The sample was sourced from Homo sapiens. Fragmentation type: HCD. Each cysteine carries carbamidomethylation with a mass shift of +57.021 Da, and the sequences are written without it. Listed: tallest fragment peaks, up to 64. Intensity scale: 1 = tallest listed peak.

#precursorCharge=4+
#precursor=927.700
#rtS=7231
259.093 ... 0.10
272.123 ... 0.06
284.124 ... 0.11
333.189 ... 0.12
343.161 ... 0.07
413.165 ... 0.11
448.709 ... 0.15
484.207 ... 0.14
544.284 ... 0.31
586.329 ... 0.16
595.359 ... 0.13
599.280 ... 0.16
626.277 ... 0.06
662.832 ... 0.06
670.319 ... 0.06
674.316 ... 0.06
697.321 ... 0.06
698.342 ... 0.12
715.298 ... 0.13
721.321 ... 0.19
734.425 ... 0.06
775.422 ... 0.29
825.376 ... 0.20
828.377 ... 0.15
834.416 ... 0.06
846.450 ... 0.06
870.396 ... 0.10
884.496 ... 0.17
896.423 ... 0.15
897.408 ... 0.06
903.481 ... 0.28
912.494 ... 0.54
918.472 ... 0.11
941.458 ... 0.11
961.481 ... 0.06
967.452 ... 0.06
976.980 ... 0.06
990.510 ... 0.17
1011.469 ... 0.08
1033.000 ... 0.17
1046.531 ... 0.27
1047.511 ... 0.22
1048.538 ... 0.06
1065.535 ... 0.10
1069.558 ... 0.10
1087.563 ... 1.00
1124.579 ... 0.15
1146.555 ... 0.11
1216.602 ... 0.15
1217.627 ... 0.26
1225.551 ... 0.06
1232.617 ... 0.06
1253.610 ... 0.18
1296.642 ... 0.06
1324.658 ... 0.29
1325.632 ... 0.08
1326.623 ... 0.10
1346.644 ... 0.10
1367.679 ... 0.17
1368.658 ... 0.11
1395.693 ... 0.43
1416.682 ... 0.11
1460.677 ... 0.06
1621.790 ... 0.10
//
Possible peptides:
* VERPLPGYPDAEAPEPSSAGAQAAEEPSGAGSEELIK at M+1 - strong
Modified residues: none
Molecular formula: C159H248N42O60
Backbone bonds with an ion: 13 of 36
Protein match: Caveolae-associated protein 1 (CAVIN1, Q6NZI2)
Location: 9-45
Measured neutral mass: 3706.771 Da (M+1 peak)
Order not fixed by the main ion series: V1-L5, P6-Y8, P9-D10, A11-E12, P14-E15, P16-A23, A24-E25, G31-K37
Fragment annotation: int(EE) 259.093 | int(AEA) 272.123 | int(PDA) 284.124 | int(PSSA) 343.161 | int(PDAE) 413.165 | int(PDAEA) 484.207 | y11++ 544.284 | b5 595.359 | b12++ 662.832 | b13++ 698.342 | y7 775.422 | y8 846.450 | a8 884.496 | y9 903.481 | b8 912.494 | y10 990.510 | y11-H2O 1069.558 | y11 1087.563 | b10 1124.579 | y12 1216.602 | b12 1324.658 | b13 1395.693 | y14 1416.682 | b15 1621.790